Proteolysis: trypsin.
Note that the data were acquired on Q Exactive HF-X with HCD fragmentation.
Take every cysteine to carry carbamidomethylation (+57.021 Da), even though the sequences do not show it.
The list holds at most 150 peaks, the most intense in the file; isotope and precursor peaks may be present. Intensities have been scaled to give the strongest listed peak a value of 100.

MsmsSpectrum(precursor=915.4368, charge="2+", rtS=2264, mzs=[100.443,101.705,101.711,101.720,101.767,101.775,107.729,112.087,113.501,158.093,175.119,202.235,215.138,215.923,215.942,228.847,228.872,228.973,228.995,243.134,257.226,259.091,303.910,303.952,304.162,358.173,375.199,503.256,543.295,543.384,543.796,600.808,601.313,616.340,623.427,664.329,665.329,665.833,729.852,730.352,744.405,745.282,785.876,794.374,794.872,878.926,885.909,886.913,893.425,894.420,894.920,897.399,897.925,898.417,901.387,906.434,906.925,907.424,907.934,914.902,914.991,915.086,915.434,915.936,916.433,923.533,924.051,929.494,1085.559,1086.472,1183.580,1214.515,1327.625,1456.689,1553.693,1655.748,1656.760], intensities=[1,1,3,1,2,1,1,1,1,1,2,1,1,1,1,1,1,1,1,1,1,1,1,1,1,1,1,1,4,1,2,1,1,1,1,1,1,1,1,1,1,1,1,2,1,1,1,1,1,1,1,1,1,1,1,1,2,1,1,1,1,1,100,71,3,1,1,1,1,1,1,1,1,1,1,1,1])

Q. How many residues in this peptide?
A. 15 residues in total.

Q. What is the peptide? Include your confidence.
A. LEEEEDRGQQLQAER
Assignment confidence: very strong, 99%

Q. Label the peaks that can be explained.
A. 915.43 = p(2+), 915.94 = p(2+) isotope, 543.30 = y9(2+), 916.43 = p(2+) 2nd isotope, 906.93 = p-17(2+), 794.37 = y13(2+), 175.12 = y1, 543.80 = y9(2+) isotope, 907.42 = p-17(2+) isotope, 794.87 = y13(2+) isotope, 600.81 = y10(2+), 729.85 = y12(2+), 906.43 = p-18(2+), 730.35 = y12(2+) isotope, 1655.75 = b14, 665.33 = y11(2+), 1656.76 = b14 isotope, 601.31 = y10(2+) isotope, 665.83 = y11(2+) isotope, 901.39 = b7, 375.20 = y3, 243.13 = b2, 1086.47 = b9, 1327.63 = b11, 503.26 = y4, 616.34 = y5, 358.17 = y3-17, 744.41 = y6, 304.16 = y2, 1214.52 = b10, 158.09 = y1-17, 1183.58 = y10-17, 215.14 = a2, 112.09 = immonium R-17, 259.09 = int(EE), 745.28 = b6